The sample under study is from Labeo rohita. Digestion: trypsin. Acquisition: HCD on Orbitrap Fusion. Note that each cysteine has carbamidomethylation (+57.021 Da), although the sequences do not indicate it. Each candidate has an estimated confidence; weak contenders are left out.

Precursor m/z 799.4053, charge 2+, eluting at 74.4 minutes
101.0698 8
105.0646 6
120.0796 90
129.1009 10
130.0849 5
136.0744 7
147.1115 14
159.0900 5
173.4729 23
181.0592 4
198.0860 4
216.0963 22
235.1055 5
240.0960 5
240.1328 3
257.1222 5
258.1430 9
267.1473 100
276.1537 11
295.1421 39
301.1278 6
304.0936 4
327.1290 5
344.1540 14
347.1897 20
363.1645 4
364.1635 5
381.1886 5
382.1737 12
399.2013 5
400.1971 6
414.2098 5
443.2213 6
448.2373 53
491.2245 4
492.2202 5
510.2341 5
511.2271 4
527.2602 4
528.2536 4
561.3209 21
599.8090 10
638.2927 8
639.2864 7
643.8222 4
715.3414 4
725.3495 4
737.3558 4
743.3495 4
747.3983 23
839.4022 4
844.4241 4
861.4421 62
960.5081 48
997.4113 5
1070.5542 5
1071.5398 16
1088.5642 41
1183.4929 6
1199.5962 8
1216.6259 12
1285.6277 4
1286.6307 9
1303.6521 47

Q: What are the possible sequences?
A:
1) FFSQQVNWITAEK [0.99]

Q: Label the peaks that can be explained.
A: y1 (147.1115), y2 (276.1537), y3 (347.1897), y4 (448.2373), y5 (561.3209), y6 (747.3983), y7 (861.4421), y8 (960.5081), y9 (1088.5642), y10 (1216.6259), y11 (1303.6521), b2 (295.1421), b3 (382.1737), b4 (510.2341), b5 (638.2927), b6 (737.3558), y1-H2O (129.1009), y1-NH3 (130.0849), y2-H2O (258.1430), y9-H2O (1070.5542), y9-NH3 (1071.5398), y10-NH3 (1199.5962), y10-H2O^2 (599.8090), y11-NH3 (1286.6307), y11-NH3^2 (643.8222), b3-H2O (364.1635), b4-H2O (492.2202), a2 (267.1473), internal SQ-H2O (198.0860), internal SQ (216.0963), internal FS (235.1055), internal QQ (257.1222), internal NW (301.1278), internal SQQ (344.1540), internal FSQ (363.1645), internal VNW (400.1971), internal NWI (414.2098), internal SQQV (443.2213), internal FSQQ (491.2245), internal QVNW (528.2536), imm(Q) (101.0698), imm(F) (120.0796), imm(W) (159.0900)

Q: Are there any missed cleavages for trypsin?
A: None present.